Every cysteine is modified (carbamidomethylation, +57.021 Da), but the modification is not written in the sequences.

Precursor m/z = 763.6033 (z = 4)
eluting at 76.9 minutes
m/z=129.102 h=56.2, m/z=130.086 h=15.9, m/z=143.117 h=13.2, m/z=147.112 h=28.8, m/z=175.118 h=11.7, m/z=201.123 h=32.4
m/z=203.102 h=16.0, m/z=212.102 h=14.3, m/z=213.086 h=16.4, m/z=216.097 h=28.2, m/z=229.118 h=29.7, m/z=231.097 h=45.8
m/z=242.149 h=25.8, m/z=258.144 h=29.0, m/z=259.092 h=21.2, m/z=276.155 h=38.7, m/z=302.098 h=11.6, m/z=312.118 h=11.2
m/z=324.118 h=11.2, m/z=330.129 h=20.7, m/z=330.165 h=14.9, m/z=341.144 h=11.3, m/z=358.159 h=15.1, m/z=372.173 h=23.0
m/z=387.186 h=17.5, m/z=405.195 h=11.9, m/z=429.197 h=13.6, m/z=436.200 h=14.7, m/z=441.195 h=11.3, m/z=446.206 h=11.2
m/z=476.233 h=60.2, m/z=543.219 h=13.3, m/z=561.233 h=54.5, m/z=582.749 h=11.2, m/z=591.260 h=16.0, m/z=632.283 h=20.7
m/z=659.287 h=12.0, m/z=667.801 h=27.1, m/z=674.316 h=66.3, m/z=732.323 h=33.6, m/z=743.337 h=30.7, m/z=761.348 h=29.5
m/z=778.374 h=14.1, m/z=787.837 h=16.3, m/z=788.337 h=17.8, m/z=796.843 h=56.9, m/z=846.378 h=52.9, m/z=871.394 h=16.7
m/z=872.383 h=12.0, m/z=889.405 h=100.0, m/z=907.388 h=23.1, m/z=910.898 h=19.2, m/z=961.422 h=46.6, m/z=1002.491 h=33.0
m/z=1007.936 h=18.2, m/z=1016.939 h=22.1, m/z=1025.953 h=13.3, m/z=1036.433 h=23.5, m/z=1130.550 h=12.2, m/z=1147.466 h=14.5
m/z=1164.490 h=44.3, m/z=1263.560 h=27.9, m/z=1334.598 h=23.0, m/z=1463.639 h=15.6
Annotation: 889.405: b8; 674.316: b6; 476.233: y4; 796.843: y13^2; 129.102: y1-H2O; 561.233: b5; 846.378: y14^2; 961.422: y16^2; 231.097: int(TE); 1164.490: y9; 276.155: y2; 732.323: y12^2; 1002.491: b9; 201.123: int(LS); 743.337: b7-H2O; 229.118: int(DL); 761.348: b7; 258.144: y2-H2O; 147.112: y1; 216.097: int(SQ); 1263.560: y10; 667.801: y11^2; 242.149: int(QL); 1036.433: y8; 907.388: y7; 1334.598: y11; 372.173: b7-H2O^2; 1016.939: y17-NH3^2; 259.092: int(EE); 330.129: int(EEA); 632.283: y10^2; 910.898: y15^2; 788.337: y13-NH3^2; 387.186: y3-H2O; 871.394: b8-H2O; 213.086: int(TE-H2O); 787.837: y13-H2O^2; 591.260: y5; 203.102: y3^2; 130.086: y1-NH3; 1463.639: y12; 358.159: int(EVE); 330.165: int(TEV); 436.200: b8-H2O^2; 1147.466: y9-NH3; 429.197: int(VEEA); 543.219: b5-H2O; 1130.550: b10; 659.287: y11-NH3^2; 872.383: b8-NH3; 405.195: y3; 302.098: int(DAD); 582.749: y9^2; 446.206: b4; 312.118: int(EEA-H2O)
Putative peptide: KMDADLSQLQTEVEEAVQECRN[Deamidated]AEEK
Confidence: firm
PTMs: deamidation on N22
Theoretical neutral mass: 3050.3809 Da
Error: +1.1 ppm
Intensity explained: 93%

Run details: The sample was prepared from Homo sapiens. Digestion was done with trypsin. Peptides were fragmented with HCD.